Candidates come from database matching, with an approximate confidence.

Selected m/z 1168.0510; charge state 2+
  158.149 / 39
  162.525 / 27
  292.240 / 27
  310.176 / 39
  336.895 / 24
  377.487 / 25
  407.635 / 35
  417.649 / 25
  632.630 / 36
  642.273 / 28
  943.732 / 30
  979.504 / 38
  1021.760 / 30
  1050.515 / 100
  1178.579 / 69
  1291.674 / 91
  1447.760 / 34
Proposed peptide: MGYQC[Carbamidomethyl]TFGVLQAGQYGVAQTR (probable, 90%)
Modified residues: carbamidomethylation on C5
Molecular formula: C101H155N29O31S2
Monoisotopic mass: 2334.0885 Da
Explained intensity: 48%
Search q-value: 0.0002
Source protein: DNA (cytosine-5)-methyltransferase 1 (DNMT1, P26358)
Residues: 1290-1310
Species: Homo sapiens
Measured neutral mass: 2334.087 Da
Ion assignments: 979.50 y9; 1050.52 y10; 1178.58 y11; 1291.67 y12; 1447.76 y14

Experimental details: Species of origin: Homo sapiens. Proteolytic enzyme: trypsin. The data come from Q Exactive. Fragment peaks have been charge-reduced to 1+ wherever their charge could be determined.